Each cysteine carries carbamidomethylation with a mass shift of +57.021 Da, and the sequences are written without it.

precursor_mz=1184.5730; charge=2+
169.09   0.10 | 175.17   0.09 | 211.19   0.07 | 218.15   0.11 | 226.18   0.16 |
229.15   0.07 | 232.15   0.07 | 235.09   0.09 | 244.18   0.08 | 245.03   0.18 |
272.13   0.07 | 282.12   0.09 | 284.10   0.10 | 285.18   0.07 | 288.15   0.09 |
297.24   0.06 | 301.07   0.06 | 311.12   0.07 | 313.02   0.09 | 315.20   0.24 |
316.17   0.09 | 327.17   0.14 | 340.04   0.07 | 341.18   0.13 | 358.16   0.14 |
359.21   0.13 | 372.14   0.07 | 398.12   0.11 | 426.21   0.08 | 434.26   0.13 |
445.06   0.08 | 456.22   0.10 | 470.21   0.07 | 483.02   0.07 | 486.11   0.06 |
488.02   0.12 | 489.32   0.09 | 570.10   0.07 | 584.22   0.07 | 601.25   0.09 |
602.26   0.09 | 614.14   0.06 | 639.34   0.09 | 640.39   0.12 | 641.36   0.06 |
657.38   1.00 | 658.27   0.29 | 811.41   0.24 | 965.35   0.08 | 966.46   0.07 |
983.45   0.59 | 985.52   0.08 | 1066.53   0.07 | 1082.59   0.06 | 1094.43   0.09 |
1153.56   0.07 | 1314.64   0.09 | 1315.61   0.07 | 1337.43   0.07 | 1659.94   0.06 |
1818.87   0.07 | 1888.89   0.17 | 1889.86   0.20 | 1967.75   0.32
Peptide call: (carb)-SLDELQDGSQVAVPNDPTNLGR
Estimated confidence: low, 40%
Next best: another sequence or form, low, 60%
Neutral mass: 2367.131 Da
Explained peaks:
169.09   0.10 (none) | 175.17   0.09 (y1) | 211.19   0.07 (none) | 218.15   0.11 (none) | 226.18   0.16 (b2-H2O) |
229.15   0.07 (none) | 232.15   0.07 (y2) | 235.09   0.09 (none) | 244.18   0.08 (b2) | 245.03   0.18 (none) |
272.13   0.07 (none) | 282.12   0.09 (none) | 284.10   0.10 (none) | 285.18   0.07 (none) | 288.15   0.09 (none) |
297.24   0.06 (none) | 301.07   0.06 (none) | 311.12   0.07 (none) | 313.02   0.09 (none) | 315.20   0.24 (none) |
316.17   0.09 (none) | 327.17   0.14 (y3-H2O) | 340.04   0.07 (none) | 341.18   0.13 (b3-H2O) | 358.16   0.14 (none) |
359.21   0.13 (none) | 372.14   0.07 (none) | 398.12   0.11 (none) | 426.21   0.08 (none) | 434.26   0.13 (none) |
445.06   0.08 (none) | 456.22   0.10 (none) | 470.21   0.07 (b4-H2O) | 483.02   0.07 (none) | 486.11   0.06 (none) |
488.02   0.12 (b4) | 489.32   0.09 (none) | 570.10   0.07 (none) | 584.22   0.07 (b5-NH3) | 601.25   0.09 (b5) |
602.26   0.09 (none) | 614.14   0.06 (none) | 639.34   0.09 (y6-H2O) | 640.39   0.12 (y6-NH3) | 641.36   0.06 (y6-NH3+i) |
657.38   1.00 (y6) | 658.27   0.29 (y6+i) | 811.41   0.24 (y16-H2O²⁺) | 965.35   0.08 (y9-H2O) | 966.46   0.07 (none) |
983.45   0.59 (y9) | 985.52   0.08 (none) | 1066.53   0.07 (none) | 1082.59   0.06 (y10) | 1094.43   0.09 (none) |
1153.56   0.07 (y11) | 1314.64   0.09 (none) | 1315.61   0.07 (none) | 1337.43   0.07 (none) | 1659.94   0.06 (none) |
1818.87   0.07 (none) | 1888.89   0.17 (none) | 1889.86   0.20 (none) | 1967.75   0.32 (none)

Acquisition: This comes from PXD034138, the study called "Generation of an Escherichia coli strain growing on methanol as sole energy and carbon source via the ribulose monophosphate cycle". Species sampled: Escherichia coli. Conditions of this sample: material: cells. The protease here was trypsin. Instrument = Orbitrap Fusion Lumos. The fragment scans are low resolution (about ±0.5 m/z).